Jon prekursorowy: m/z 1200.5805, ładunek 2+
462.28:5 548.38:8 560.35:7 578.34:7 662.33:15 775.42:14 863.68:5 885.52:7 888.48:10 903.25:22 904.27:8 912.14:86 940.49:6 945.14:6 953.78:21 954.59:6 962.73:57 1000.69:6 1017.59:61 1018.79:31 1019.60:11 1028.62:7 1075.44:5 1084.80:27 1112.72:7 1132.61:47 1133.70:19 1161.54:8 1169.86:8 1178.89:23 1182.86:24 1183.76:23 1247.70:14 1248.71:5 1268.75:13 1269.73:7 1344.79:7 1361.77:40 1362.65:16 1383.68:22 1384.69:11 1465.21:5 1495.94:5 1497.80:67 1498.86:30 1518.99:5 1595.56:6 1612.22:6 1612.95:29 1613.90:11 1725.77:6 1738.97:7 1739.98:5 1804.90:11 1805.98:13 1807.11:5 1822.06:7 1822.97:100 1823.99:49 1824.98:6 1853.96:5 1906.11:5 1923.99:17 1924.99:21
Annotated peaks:
548.38: y4
662.33: y5
775.42: y6
888.48: y7
1017.59: y8
1132.61: y9
1247.70: y10
1361.77: y11
1497.80: y12
1612.95: y13
1725.77: y14
863.68: y14++
1822.97: y15
912.14: y15++
1923.99: y16
962.73: y16++
1084.80: y18++
578.34: b5
1268.75: b11
1383.68: b12
1738.97: b15
1000.69: y8-NH3
1344.79: y11-NH3
1804.90: y15-H2O
1906.11: y16-H2O
560.35: b5-H2O
885.52: b8-H2O
1018.79: y8 isotope
1133.70: y9 isotope
1248.71: y10 isotope
1269.73: b11 isotope
1362.65: y11 isotope
1384.69: b12 isotope
1498.86: y12 isotope
1613.90: y13 isotope
1739.98: b15 isotope
1805.98: y15-H2O isotope
1823.99: y15 isotope
1924.99: y16 isotope
Match: MTMITPIDK(+8.01)NDDELLNSFER(+10.01)
Estimated confidence: very strong
Modifications: a heavy SILAC label on K9 and a heavy SILAC label on R20
Monoisotopic mass: 2399.1468 Da
Precursor mass error: -0.1 ppm
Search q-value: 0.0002
Order not shown by the fragments: M1-T2, M3-I4, S17-R20

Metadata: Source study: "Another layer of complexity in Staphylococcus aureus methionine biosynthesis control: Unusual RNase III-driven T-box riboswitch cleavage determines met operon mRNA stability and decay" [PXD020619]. Source species: Staphylococcus aureus subsp. aureus str. Newman. Experimental condition: strain: Newman; material: cells; medium: chemically defined medium without methionine; treatment: methionine addition after methionine deprivation; dose: 10 mM methionine. The digesting enzyme was trypsin. Fragment tolerance: 0.5 m/z.